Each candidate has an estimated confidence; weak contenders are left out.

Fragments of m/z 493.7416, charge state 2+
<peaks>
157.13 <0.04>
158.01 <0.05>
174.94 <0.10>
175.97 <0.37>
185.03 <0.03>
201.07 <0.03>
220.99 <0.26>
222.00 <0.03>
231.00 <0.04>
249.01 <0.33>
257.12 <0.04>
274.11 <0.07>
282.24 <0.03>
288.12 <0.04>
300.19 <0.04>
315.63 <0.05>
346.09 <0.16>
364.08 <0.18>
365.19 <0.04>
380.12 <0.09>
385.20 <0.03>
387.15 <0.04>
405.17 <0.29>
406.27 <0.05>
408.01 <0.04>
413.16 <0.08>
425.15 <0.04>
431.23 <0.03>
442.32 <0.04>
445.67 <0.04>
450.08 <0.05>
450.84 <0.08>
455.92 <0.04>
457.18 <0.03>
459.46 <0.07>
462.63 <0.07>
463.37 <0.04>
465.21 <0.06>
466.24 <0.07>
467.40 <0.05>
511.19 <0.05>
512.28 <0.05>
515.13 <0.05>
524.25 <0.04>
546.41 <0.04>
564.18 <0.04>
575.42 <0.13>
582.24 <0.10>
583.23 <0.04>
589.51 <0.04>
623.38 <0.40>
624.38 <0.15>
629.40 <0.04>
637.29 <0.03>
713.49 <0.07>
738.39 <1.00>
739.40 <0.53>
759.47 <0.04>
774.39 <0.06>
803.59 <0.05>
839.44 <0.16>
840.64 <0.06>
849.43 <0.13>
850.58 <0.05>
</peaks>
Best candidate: FTDFAMVR (secure)
Modified residues: none
Molecular formula: C45H67N11O12S
Theoretical neutral mass: 985.4691 Da
Precursor error: -0.5 ppm
Explained intensity: 64%
Bonds covered: 7 of 7
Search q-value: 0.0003
Observed mass: 985.469 Da
Ions assigned:
<peaks>
157.13 <0.04> <y1-H2O>
158.01 <0.05> <y1-NH3>
174.94 <0.10> <y1>
175.97 <0.37> <none>
185.03 <0.03> <none>
201.07 <0.03> <none>
220.99 <0.26> <a2>
222.00 <0.03> <none>
231.00 <0.04> <b2-H2O>
249.01 <0.33> <b2>
257.12 <0.04> <y2-NH3>
274.11 <0.07> <y2>
282.24 <0.03> <none>
288.12 <0.04> <none>
300.19 <0.04> <none>
315.63 <0.05> <none>
346.09 <0.16> <b3-H2O>
364.08 <0.18> <b3>
365.19 <0.04> <b3+i>
380.12 <0.09> <none>
385.20 <0.03> <none>
387.15 <0.04> <y3-H2O>
405.17 <0.29> <y3>
406.27 <0.05> <y3+i>
408.01 <0.04> <none>
413.16 <0.08> <none>
425.15 <0.04> <none>
431.23 <0.03> <none>
442.32 <0.04> <none>
445.67 <0.04> <none>
450.08 <0.05> <none>
450.84 <0.08> <none>
455.92 <0.04> <none>
457.18 <0.03> <none>
459.46 <0.07> <none>
462.63 <0.07> <none>
463.37 <0.04> <none>
465.21 <0.06> <none>
466.24 <0.07> <none>
467.40 <0.05> <none>
511.19 <0.05> <b4>
512.28 <0.05> <none>
515.13 <0.05> <none>
524.25 <0.04> <none>
546.41 <0.04> <none>
564.18 <0.04> <b5-H2O>
575.42 <0.13> <none>
582.24 <0.10> <b5>
583.23 <0.04> <b5+i>
589.51 <0.04> <none>
623.38 <0.40> <y5>
624.38 <0.15> <y5+i>
629.40 <0.04> <none>
637.29 <0.03> <none>
713.49 <0.07> <none>
738.39 <1.00> <y6>
739.40 <0.53> <y6+i>
759.47 <0.04> <none>
774.39 <0.06> <none>
803.59 <0.05> <none>
839.44 <0.16> <y7>
840.64 <0.06> <y7+i>
849.43 <0.13> <none>
850.58 <0.05> <none>
</peaks>

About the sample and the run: Organisms in this study: Triticum aestivum and [Pennisetum] glaucum subsp. monodii. The sample: extract: total protein, SDS-PAGE pre-fractionated, in-gel tryptic digest. Protease for the digest: trypsin. Spectra were recorded on LTQ Orbitrap Elite using CID fragmentation. Fragment m/z values are accurate only to about 0.5.